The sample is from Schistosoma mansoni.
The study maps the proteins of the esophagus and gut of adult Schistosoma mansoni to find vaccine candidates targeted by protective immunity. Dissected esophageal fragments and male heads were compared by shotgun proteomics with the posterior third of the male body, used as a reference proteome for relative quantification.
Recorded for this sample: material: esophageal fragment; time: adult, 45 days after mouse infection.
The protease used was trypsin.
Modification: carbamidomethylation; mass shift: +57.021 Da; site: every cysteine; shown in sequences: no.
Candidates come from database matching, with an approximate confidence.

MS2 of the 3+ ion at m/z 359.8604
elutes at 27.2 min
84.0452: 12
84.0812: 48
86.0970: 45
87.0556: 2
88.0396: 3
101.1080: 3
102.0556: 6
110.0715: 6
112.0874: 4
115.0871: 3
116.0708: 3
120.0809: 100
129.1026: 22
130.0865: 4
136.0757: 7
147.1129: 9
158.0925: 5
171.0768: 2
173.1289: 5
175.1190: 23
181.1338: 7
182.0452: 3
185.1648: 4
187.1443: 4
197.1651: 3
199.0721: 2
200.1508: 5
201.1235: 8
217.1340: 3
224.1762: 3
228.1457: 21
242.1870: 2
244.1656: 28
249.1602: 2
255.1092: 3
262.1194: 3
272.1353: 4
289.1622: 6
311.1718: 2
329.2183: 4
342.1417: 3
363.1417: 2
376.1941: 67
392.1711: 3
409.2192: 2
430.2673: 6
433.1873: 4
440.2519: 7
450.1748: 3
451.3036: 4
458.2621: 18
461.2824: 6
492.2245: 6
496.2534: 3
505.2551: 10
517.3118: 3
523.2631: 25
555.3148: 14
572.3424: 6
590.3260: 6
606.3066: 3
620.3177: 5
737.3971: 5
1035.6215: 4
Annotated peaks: 120.0809: F immonium, 376.1941: y3, 84.0812: K-NH3 immonium, 86.0970: L/I immonium, 523.2631: y4, 175.1190: y1, 458.2621: b4, 555.3148: b5, 84.0452: E-H2O immonium, 505.2551: y4-H2O, 201.1235: IS internal, 440.2519: b4-H2O, 430.2673: a4, 289.1622: y2, 102.0556: E immonium, 620.3177: y5, 158.0925: y1-NH3, 173.1289: IS-CO internal, 329.2183: b3, 272.1353: y2-NH3, 112.0874: R-NH3 immonium, 101.1080: a1, 224.1762: b2-H2O, 242.1870: b2, 87.0556: N immonium
Best match: KISEPFSNR, probability 99%
Modified residues: none
Molecular formula: C47H76N14O15
Calculated monoisotopic mass: 1076.5615 Da
Mass error: -1.9 ppm
Bond coverage: 7 of 8
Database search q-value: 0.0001